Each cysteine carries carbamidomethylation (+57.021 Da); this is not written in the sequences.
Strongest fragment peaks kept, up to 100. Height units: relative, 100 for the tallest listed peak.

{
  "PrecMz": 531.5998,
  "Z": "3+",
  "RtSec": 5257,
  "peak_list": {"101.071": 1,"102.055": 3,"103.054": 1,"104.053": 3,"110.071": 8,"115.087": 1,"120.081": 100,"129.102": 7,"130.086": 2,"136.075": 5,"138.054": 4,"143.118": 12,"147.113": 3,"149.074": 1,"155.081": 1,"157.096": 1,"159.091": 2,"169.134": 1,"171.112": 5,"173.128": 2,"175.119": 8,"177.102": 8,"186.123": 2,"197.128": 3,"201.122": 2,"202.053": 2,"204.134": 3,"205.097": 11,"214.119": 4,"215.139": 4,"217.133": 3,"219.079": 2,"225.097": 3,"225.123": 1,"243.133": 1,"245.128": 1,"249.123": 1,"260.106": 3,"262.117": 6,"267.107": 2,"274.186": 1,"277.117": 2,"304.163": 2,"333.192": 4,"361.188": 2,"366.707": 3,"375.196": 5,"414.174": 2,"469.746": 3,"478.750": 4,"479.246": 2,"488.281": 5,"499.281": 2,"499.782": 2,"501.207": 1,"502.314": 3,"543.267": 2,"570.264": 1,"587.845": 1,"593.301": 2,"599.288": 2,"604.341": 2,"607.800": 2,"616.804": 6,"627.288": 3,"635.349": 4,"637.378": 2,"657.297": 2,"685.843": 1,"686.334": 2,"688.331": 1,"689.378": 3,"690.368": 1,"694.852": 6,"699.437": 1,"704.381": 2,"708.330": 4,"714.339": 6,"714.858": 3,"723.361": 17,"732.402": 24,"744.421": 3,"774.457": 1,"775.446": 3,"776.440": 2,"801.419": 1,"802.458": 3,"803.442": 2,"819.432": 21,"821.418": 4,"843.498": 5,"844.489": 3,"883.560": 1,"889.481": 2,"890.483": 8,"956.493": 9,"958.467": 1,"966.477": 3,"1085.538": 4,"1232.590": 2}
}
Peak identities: 175.119 [y1]; 304.163 [y2]; 375.196 [y3]; 488.281 [y4]; 635.349 [y5]; 732.402 [y6]; 366.707 [y6²⁺]; 819.432 [y7]; 956.493 [y8]; 478.750 [y8²⁺]; 1085.538 [y9]; 543.267 [y9²⁺]; 1232.590 [y10]; 616.804 [y10²⁺]; 694.852 [y12²⁺]; 723.361 [y13²⁺]; 205.097 [b2]; 262.117 [b3]; 361.188 [b4]; 801.419 [y7-H2O]; 469.746 [y8-H2O²⁺]; 607.800 [y10-H2O²⁺]; 685.843 [y12-H2O²⁺]; 686.334 [y12-NH3²⁺]; 177.102 [a2]; 333.192 [a4]; 129.102 [internal-GV-CO]; 157.096 [internal-GV]; 214.119 [internal-GGV]; 217.133 [internal-PF-CO]; 225.097 [internal-HS]; 245.128 [internal-PF]; 249.123 [internal-FE-CO]; 267.107 [internal-EH]; 277.117 [internal-FE]; 414.174 [internal-FEH]; 501.207 [internal-FEHS]; 102.055 [Imm-E]; 110.071 [Imm-H]; 120.081 [Imm-F]
Matches:
- FGGVFEHSPFIAER: 0.99
Monoisotopic mass: 1591.7783 Da | Precursor error: -0.5 ppm | Cleavages seen: 13 of 13

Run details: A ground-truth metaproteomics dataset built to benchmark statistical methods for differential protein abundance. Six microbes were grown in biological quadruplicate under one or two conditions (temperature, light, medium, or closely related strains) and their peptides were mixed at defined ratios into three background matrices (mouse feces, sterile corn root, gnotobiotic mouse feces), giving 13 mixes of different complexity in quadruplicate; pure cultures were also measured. Digestion enzyme: trypsin. Acquisition details: instrument Orbitrap Exploris 480, fragmentation HCD.